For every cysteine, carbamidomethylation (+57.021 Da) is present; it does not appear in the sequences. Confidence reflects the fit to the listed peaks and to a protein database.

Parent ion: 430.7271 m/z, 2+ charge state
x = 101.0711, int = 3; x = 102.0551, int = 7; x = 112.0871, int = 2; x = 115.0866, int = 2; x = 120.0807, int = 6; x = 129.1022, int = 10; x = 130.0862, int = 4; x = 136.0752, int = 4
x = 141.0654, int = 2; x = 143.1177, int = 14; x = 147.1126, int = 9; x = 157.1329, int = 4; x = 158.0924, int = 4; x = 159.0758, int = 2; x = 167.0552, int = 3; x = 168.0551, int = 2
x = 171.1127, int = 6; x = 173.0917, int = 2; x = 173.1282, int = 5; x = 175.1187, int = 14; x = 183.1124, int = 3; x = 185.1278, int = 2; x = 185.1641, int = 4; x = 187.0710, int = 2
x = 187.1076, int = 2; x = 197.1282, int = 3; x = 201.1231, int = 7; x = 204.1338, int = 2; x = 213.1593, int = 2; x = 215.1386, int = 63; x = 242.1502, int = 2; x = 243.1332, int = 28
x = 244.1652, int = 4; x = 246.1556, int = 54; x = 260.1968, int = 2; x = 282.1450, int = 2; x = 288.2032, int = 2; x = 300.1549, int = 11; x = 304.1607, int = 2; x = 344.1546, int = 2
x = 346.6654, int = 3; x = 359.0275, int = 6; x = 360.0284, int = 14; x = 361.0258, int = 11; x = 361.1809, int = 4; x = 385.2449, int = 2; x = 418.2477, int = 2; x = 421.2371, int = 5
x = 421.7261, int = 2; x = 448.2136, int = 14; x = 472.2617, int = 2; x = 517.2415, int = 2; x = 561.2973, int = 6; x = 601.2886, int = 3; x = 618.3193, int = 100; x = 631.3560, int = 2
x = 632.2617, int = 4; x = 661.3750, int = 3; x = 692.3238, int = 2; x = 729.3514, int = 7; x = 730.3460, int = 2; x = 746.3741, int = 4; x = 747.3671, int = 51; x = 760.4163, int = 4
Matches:
1. IEGLSDAR - 75%
2. LEGLSDAR - 20%
Assignments (first sequence):
y_6 618.3193
a_2 215.1386
y_2 246.1556
y_7 747.3671
b_2 243.1332
y_1 175.1187
y_4 448.2136
GL-CO internal 143.1177
b_3 300.1549
y_7-H2O 729.3514
Imm-E 102.0551
LS internal 201.1231
GL internal 171.1127
y_5 561.2973
LS-CO internal 173.1282
y_3 361.1809
y_1-NH3 158.0924
y_6-NH3 601.2886
LS-H2O internal 183.1124
Imm-R-NH3 112.0871
EG internal 187.0710
EG-CO internal 159.0758
y_3-NH3 344.1546
b_3-H2O 282.1450

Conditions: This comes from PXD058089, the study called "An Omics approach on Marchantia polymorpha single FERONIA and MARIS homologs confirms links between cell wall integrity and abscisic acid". Organism: Marchantia polymorpha. Sample details: run type: fraction series; material: thallus with rhizoids; pooled conditions: Tak-1, Tak-2, Mpfer-1, Mpmri-1; extract: strong cation exchange fractionation; fraction: SCX fraction 5. Peptides were generated by digestion with trypsin. Instrument: Q Exactive Plus; fragmentation: HCD.